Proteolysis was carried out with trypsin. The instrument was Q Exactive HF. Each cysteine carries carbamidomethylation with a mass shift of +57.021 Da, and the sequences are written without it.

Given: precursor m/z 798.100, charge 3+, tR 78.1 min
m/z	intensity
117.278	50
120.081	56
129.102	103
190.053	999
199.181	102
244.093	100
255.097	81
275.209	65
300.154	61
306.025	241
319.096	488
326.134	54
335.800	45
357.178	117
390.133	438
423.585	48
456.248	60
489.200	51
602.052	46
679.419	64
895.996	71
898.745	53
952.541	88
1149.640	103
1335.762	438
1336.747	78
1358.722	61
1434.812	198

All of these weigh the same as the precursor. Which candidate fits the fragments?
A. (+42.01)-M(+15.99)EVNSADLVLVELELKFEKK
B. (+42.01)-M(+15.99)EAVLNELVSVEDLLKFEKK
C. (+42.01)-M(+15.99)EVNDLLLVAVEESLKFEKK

Answer: B

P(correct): 90%
Matched peaks: imm F 120.08; y(1)-H2O 129.10; b(1) 190.05; int(NE) 244.09; b(2)-CH4SO 255.10; y(2) 275.21; int(EAV) 300.15; b(2) 319.10; b(3)-CH4SO 326.13; int(LNE) 357.18; b(3) 390.13; int(VLNE) 456.25; b(4) 489.20; y(5) 679.42; y(15)(2+) 896.00; y(16)(2+) 952.54; y(9) 1149.64; y(11) 1335.76; y(12) 1434.81